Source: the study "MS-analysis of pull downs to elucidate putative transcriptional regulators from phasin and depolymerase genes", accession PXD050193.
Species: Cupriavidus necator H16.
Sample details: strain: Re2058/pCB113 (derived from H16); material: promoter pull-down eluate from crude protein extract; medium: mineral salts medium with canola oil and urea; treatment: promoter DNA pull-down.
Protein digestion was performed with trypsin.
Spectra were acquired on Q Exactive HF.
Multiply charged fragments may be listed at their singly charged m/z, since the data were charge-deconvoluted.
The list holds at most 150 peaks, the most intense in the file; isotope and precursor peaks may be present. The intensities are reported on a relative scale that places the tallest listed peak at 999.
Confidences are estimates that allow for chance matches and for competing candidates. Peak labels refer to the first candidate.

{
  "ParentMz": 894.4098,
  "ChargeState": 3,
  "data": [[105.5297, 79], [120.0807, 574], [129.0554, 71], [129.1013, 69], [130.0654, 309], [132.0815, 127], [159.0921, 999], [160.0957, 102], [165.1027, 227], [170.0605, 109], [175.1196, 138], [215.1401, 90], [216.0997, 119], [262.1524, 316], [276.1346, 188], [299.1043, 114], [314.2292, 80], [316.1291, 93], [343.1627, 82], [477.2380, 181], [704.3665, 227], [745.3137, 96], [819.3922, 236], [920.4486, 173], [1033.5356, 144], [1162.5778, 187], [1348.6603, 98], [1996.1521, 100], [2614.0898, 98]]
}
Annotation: 175.1196 = y1 | 262.1524 = y2 | 477.2380 = y4 | 704.3665 = y7 | 819.3922 = y8 | 920.4486 = y9 | 1033.5356 = y10 | 1162.5778 = y11 | 1348.6603 = y12 | 276.1346 = b2 | 745.3137 = b7-18 | 215.1401 = internal LT | 216.0997 = internal TN | 316.1291 = internal WE | 343.1627 = internal DNL | 120.0807 = Imm-F | 159.0921 = Imm-W | 160.0957 = Imm-W isotope
Candidate peptides: {"FQTNSNANNDNLWELTN(deam)GAVTNSR": 0.90}
Error: -1.4 ppm
Explained intensity: 74%
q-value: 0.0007
Taxon: Cupriavidus necator
Neutral mass: 2680.208 Da
Order not fixed by the main ion series: F1-Q2, T3-L12, G18-V20, T21-N22